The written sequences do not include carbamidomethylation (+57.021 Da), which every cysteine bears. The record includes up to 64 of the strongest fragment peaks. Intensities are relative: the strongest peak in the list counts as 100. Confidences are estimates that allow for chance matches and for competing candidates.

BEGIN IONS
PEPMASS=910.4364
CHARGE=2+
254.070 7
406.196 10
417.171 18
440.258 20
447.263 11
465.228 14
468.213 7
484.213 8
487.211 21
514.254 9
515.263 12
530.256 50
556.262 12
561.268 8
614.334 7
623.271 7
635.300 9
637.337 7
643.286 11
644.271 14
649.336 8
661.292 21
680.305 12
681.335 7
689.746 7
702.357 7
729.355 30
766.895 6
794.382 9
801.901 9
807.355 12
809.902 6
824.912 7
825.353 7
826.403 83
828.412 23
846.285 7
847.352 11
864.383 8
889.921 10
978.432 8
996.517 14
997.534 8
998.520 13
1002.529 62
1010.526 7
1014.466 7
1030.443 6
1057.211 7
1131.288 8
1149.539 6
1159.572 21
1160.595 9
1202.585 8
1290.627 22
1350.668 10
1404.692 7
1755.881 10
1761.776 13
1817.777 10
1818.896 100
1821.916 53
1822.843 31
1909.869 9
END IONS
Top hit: SNSQLMYGLPDSSHVGK
ID confidence: 0.99
Mods: none; Elemental formula: C77H122N22O27S; Monoisotopic mass: 1818.8570 Da; Matched intensity: 32%; Cleavages seen: 9 of 16; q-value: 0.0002; Source protein: Dystroglycan 1 (DAG1, Q14118); Protein positions: 556-572; Organism: Homo sapiens; Neutral mass: 1818.858 Da; Termini: one end was not made by the enzyme; Order not fixed by the main ion series: S1-N2, S3-Q4, G8-L9, H14-K17
Fragment ions:
440.258: y_4
614.334: y_6 +SS
729.355: y_7 +D
826.403: y_8 +P
996.517: y_10 +GL
1159.572: y_11 +Y
1290.627: y_12 +M
702.357: y_13(2+) +L
809.902: y_15(2+) +SQ
417.171: b_4
530.256: b_5 +L
661.292: b_6 +M
643.286: b_6-18
644.271: b_6-17

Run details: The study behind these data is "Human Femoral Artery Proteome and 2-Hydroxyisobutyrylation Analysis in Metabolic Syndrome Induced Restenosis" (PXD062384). The biological source of the sample is Homo sapiens. Proteolytic enzyme: trypsin. Tandem mass spectra were obtained on timsTOF Pro. Fragment m/z values are singly charged equivalents where a charge could be assigned, and as recorded otherwise.